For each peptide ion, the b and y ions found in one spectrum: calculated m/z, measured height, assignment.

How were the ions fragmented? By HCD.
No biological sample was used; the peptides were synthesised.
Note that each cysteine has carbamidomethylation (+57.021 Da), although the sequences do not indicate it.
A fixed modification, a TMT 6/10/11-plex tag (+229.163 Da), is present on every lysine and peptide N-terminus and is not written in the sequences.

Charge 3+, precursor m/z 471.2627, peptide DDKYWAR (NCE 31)
m/z:175.119; I:81; label:y1,
m/z:246.156; I:4; label:y2,
m/z:345.197; I:16; label:b1,
m/z:409.245; I:19; label:b3++,
m/z:432.235; I:8; label:y3,
m/z:460.224; I:32; label:b2,
m/z:476.782; I:72; label:y5++,
m/z:490.776; I:67; label:b4++,
m/z:534.295; I:34; label:y6++,
m/z:583.816; I:80; label:b5++,
m/z:619.335; I:100; label:b6++,
m/z:980.545; I:2; label:b4

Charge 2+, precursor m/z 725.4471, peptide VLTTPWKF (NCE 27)
m/z:329.239; I:83; label:b1,
m/z:442.323; I:55; label:b2,
m/z:523.344; I:13; label:y2,
m/z:543.370; I:37; label:b3,
m/z:642.908; I:100; label:b7++,
m/z:644.418; I:75; label:b4,
m/z:709.423; I:4; label:y3,
m/z:806.476; I:88; label:y4,
m/z:907.524; I:27; label:y5,
m/z:927.550; I:7; label:b6,
m/z:1008.572; I:31; label:y6,
m/z:1121.656; I:45; label:y7

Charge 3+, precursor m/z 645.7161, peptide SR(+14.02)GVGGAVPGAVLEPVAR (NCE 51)
m/z:175.119; I:72; label:y1,
m/z:244.163; I:4; label:b2++,
m/z:246.156; I:16; label:y2,
m/z:272.674; I:3; label:b3++,
m/z:317.202; I:15; label:b1,
m/z:342.706; I:1; label:y6++,
m/z:345.224; I:7; label:y3,
m/z:350.719; I:6; label:b5++,
m/z:379.230; I:22; label:b6++,
m/z:392.240; I:2; label:y7++,
m/z:414.748; I:20; label:b7++,
m/z:442.277; I:100; label:y4,
m/z:456.269; I:5; label:y9++,
m/z:464.282; I:22; label:b8++,
m/z:487.319; I:6; label:b2,
m/z:512.809; I:2; label:b9++,
m/z:541.319; I:22; label:b10++,
m/z:571.320; I:12; label:y5,
m/z:576.838; I:7; label:b11++,
m/z:626.372; I:9; label:b12++,
m/z:684.404; I:21; label:y6,
m/z:700.430; I:3; label:b5,
m/z:757.452; I:16; label:b6,
m/z:783.472; I:22; label:y7,
m/z:828.489; I:19; label:b7,
m/z:854.509; I:4; label:y8,
m/z:911.531; I:15; label:y9,
m/z:927.557; I:11; label:b8,
m/z:1008.584; I:11; label:y10,
m/z:1081.632; I:2; label:b10,
m/z:1152.669; I:1; label:b11

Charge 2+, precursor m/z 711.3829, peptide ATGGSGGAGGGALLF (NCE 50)
m/z:166.086; I:9; label:y1,
m/z:279.170; I:4; label:y2,
m/z:301.207; I:25; label:b1,
m/z:402.255; I:14; label:b2,
m/z:459.276; I:14; label:b3,
m/z:516.298; I:25; label:b4,
m/z:603.330; I:18; label:b5,
m/z:660.351; I:21; label:b6,
m/z:717.373; I:100; label:b7,
m/z:788.410; I:14; label:b8,
m/z:845.431; I:9; label:b9,
m/z:902.453; I:15; label:b10,
m/z:959.474; I:21; label:b11,
m/z:1030.511; I:3; label:b12

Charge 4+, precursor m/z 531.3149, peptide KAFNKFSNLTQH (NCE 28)
m/z:156.077; I:100; label:y1,
m/z:284.135; I:4; label:y2,
m/z:294.218; I:3; label:b1++,
m/z:329.736; I:2; label:b2++,
m/z:385.183; I:3; label:y3,
m/z:403.270; I:1; label:b3++,
m/z:426.283; I:6; label:b5+++,
m/z:460.292; I:2; label:b4++,
m/z:475.306; I:6; label:b6+++,
m/z:504.316; I:7; label:b7+++,
m/z:542.331; I:41; label:b8+++,
m/z:580.025; I:38; label:b9+++,
m/z:613.708; I:64; label:b10+++,
m/z:656.394; I:74; label:b11+++,
m/z:812.993; I:2; label:b8++,
m/z:869.535; I:2; label:b9++,
m/z:920.058; I:6; label:b10++

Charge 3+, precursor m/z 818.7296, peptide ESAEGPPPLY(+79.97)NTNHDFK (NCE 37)
m/z:359.213; I:14; label:b1,
m/z:376.276; I:22; label:y1,
m/z:388.219; I:18; label:y4++,
m/z:445.240; I:5; label:y5++,
m/z:446.245; I:13; label:b2,
m/z:495.764; I:3; label:y6++,
m/z:517.282; I:20; label:b3,
m/z:523.344; I:46; label:y2,
m/z:552.785; I:4; label:y7++,
m/z:638.371; I:36; label:y3,
m/z:646.325; I:26; label:b4,
m/z:674.300; I:4; label:y8++,
m/z:703.346; I:100; label:b5,
m/z:775.430; I:17; label:y4,
m/z:779.369; I:5; label:y10++,
m/z:800.399; I:20; label:b6,
m/z:827.895; I:11; label:y11++,
m/z:876.421; I:6; label:y12++,
m/z:889.473; I:9; label:y5,
m/z:897.452; I:5; label:b7,
m/z:904.932; I:2; label:y13++,
m/z:908.909; I:2; label:b14++,
m/z:966.422; I:2; label:b15++,
m/z:990.521; I:5; label:y6,
m/z:1104.564; I:7; label:y7,
m/z:1107.588; I:5; label:b9,
m/z:1347.593; I:2; label:y8,
m/z:1350.618; I:2; label:b10,
m/z:1464.661; I:1; label:b11,
m/z:1557.730; I:4; label:y10,
m/z:1654.783; I:2; label:y11

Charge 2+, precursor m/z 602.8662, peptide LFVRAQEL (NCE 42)
m/z:132.102; I:22; label:y1,
m/z:343.254; I:60; label:b1,
m/z:373.250; I:33; label:b4++,
m/z:389.203; I:2; label:y3,
m/z:408.768; I:6; label:b5++,
m/z:472.798; I:12; label:b6++,
m/z:490.323; I:100; label:b2,
m/z:537.319; I:12; label:b7++,
m/z:589.391; I:48; label:b3,
m/z:616.341; I:6; label:y5,
m/z:715.410; I:9; label:y6,
m/z:745.492; I:2; label:b4,
m/z:816.529; I:8; label:b5,
m/z:862.478; I:35; label:y7